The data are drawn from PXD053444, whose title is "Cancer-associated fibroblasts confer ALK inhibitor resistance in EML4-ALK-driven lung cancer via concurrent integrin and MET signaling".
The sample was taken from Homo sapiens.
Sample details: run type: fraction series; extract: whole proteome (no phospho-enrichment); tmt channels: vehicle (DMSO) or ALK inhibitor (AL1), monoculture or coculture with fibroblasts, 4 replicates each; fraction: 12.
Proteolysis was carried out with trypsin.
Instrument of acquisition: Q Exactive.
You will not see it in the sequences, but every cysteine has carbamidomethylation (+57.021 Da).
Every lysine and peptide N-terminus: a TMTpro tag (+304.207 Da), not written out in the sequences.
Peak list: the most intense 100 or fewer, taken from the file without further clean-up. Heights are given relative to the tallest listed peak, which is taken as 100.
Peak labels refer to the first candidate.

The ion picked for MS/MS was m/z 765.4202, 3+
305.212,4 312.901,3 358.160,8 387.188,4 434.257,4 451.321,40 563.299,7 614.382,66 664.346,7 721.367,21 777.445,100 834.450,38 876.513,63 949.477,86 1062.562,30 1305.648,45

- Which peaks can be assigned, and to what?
  305.212 whole tag
358.160 internal DLE
387.188 internal TGID
434.257 b1
451.321 y1
563.299 b2
614.382 y2
664.346 b3
721.367 b4
777.445 y3
834.450 b5
876.513 y4
949.477 b6
1062.562 b7
1305.648 b9

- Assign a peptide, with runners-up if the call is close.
  EETGIDLENIVYYK - 99%